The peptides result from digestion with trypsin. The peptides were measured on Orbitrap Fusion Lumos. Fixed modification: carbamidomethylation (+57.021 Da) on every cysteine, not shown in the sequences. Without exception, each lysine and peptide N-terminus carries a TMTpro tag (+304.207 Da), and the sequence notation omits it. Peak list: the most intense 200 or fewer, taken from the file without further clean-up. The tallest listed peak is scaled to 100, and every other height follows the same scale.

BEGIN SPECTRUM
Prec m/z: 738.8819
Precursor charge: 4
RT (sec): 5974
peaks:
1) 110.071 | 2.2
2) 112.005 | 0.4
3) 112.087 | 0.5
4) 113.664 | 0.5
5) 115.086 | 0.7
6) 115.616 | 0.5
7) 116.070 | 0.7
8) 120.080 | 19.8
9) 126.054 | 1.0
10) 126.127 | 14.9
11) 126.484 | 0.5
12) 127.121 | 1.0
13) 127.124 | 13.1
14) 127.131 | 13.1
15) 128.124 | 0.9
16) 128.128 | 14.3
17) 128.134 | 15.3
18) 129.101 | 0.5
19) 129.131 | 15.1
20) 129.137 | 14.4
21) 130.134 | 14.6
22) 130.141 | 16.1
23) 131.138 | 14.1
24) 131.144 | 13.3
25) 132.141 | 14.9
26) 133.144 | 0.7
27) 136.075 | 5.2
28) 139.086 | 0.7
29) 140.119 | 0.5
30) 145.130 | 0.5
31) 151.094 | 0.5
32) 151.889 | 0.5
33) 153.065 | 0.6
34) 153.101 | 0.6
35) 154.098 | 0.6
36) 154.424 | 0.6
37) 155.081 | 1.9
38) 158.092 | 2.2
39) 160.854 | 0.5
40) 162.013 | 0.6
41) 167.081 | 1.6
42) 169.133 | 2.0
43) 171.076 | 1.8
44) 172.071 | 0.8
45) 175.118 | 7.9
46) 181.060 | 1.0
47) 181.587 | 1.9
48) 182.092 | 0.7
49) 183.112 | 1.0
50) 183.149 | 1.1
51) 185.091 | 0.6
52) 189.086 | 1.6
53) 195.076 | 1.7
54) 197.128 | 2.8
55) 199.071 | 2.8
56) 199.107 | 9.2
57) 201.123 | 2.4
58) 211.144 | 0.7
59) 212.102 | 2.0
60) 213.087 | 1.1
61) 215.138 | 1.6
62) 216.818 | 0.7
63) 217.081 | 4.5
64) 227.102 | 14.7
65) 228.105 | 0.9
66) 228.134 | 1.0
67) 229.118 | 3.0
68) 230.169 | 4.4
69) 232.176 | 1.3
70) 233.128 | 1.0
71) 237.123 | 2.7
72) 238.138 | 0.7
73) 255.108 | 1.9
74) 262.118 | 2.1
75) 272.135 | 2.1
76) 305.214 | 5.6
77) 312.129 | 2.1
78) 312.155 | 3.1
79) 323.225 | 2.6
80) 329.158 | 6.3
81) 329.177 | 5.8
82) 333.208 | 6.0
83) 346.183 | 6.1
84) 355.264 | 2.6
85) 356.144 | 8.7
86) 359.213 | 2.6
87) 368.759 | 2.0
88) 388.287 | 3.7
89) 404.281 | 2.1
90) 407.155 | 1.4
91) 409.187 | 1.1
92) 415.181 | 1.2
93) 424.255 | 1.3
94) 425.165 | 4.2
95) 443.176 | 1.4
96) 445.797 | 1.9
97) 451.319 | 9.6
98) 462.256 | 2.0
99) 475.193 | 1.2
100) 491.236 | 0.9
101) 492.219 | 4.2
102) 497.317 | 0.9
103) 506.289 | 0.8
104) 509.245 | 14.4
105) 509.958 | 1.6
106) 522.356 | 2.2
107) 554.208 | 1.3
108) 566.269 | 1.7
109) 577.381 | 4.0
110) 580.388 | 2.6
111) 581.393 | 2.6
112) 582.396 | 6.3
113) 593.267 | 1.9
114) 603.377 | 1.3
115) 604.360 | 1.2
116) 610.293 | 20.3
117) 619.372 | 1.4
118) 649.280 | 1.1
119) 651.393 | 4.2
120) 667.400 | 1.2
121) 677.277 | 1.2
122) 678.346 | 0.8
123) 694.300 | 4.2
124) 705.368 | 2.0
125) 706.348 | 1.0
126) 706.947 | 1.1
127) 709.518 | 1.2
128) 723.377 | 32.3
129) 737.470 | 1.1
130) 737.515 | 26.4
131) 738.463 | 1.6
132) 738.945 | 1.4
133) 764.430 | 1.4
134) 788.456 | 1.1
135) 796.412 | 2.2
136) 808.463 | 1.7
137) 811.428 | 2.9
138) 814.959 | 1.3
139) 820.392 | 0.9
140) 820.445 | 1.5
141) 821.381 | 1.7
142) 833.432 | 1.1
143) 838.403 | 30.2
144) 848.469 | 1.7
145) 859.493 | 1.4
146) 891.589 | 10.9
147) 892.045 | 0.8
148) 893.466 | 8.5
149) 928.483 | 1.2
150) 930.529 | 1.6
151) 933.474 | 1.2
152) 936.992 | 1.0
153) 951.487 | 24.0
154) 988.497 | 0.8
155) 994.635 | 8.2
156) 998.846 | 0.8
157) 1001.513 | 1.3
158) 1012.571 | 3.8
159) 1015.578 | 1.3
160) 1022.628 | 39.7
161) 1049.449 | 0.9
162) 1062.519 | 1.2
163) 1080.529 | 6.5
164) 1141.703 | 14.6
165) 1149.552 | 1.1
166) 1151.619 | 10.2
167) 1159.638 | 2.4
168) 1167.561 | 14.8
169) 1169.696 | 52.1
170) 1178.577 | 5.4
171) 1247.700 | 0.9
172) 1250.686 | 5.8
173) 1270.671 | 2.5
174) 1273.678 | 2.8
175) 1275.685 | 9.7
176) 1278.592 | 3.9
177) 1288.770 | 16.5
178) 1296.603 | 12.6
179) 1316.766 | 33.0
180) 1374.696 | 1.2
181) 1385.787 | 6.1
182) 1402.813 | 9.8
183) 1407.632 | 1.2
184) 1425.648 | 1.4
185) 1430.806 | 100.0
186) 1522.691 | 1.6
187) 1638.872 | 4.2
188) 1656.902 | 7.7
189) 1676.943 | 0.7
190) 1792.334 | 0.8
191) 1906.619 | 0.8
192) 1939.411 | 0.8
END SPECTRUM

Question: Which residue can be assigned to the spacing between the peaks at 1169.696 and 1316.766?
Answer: The distance between the peaks is 147.070, which fits the residue mass of phenylalanine (F), 147.068.

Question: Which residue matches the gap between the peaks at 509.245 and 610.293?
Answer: That is a gap of 101.048, so it matches threonine (T) (residue mass 101.048).

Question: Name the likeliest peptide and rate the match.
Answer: KPGMFFNPEESELDLTYGNR - 99%

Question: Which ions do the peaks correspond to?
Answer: imm R-17 at 112.087; imm F at 120.080; reporter ion at 126.127; reporter ion at 127.121; reporter ion at 127.124; reporter ion at 127.131; reporter ion at 128.124; reporter ion at 128.128; reporter ion at 128.134; reporter ion at 129.131; reporter ion at 129.137; reporter ion at 130.134; reporter ion at 130.141; reporter ion at 131.138; reporter ion at 131.144; reporter ion at 132.141; reporter ion at 133.144; imm Y at 136.075; int(PG) at 155.081; y1-17 at 158.092; int(GN) at 172.071; y1 at 175.118; int(ES-28) at 189.086; int(LT-18) at 197.128; int(ES-18) at 199.071; int(PE-28) at 199.107; int(LD-28) at 201.123; int(NP) at 212.102; int(LT) at 215.138; int(ES) at 217.081; int(PE) at 227.102; int(PE) iso1 at 228.105; int(LD) at 229.118; int(FN) at 262.118; y2-17 at 272.135; tag ion at 305.214; y3-17 at 329.158; y3 at 346.183; int(PEE) at 356.144; int(FFN) at 409.187; int(PEES) at 443.176; y4-18 at 491.236; y4-17 at 492.219; y4 at 509.245; y5-17 at 593.267; y5 at 610.293; int(PGMFFN) at 694.300; y6-18 at 705.368; y6-17 at 706.348; a1 at 709.518; y6 at 723.377; b8^2 at 764.430; y7-18 at 820.392; b9-17^2 at 820.445; y7-17 at 821.381; y7 at 838.403; b3 at 891.589; b11-17^2 at 928.483; y8-18 at 933.474; b11^2 at 936.992; y8 at 951.487; a4 at 994.635; b12^2 at 1001.513; b4 at 1022.628; y9-18 at 1062.519; y9 at 1080.529; a5 at 1141.703; y10-18 at 1149.552; y10 at 1167.561; b5 at 1169.696; y11-18 at 1278.592; a6 at 1288.770; y11 at 1296.603; b6 at 1316.766; a7 at 1402.813; y12-18 at 1407.632; y12 at 1425.648; b7 at 1430.806; y13 at 1522.691; b9 at 1656.902

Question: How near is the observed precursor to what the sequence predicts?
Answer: The calculated value is m/z 738.8819, and the resulting error is 0.0 ppm.

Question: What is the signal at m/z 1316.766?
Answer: m/z: 1316.766 | Ion: b6 | Description: the first 6 residues (KPGMFF), charge 1+

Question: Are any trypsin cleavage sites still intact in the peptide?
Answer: None were missed.